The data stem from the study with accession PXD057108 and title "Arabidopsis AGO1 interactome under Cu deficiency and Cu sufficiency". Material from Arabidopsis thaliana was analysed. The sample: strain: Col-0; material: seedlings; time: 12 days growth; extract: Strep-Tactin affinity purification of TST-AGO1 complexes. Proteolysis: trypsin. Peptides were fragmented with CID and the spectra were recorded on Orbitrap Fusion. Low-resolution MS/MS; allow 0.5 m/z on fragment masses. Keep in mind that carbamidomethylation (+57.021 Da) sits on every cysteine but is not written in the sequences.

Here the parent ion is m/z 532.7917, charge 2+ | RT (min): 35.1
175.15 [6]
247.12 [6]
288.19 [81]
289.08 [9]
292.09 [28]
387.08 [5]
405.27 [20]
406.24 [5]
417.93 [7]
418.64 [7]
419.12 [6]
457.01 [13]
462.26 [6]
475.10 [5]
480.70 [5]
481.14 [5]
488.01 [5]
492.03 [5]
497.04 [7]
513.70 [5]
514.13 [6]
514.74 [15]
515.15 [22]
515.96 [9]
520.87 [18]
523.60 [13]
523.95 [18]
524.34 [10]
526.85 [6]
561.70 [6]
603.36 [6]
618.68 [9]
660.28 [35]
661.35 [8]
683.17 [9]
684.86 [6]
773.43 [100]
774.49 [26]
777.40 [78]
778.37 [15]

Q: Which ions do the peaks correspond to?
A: 175.15 y1, 288.19 y2, 603.36 y5, 660.28 y6, 773.43 y7, 292.09 b2, 405.27 b3, 462.26 b4, 777.40 b7, 515.15 y4-NH3 or b5-H2O, 523.95 precursor-H2O(2+), 406.24 b3+i, 661.35 y6+i, 774.49 y7+i, 778.37 b7+i

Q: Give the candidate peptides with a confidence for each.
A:
* YKLGAEDLR	0.99

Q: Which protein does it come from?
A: Tetratricopeptide repeat (TPR)-like superfamily protein (At3g16760, A0A654F7W2), residues 443 to 451; the same sequence is also encoded elsewhere (other genes: 3).

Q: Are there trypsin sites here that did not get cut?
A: The enzyme failed to cut after K2, giving a count of 1.

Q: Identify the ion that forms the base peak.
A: The ion observed at m/z 773.43 is y7. It represents the last 7 residues (LGAEDLR), charge 1+.

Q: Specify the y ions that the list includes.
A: y1, y2, y5, y6 and y7.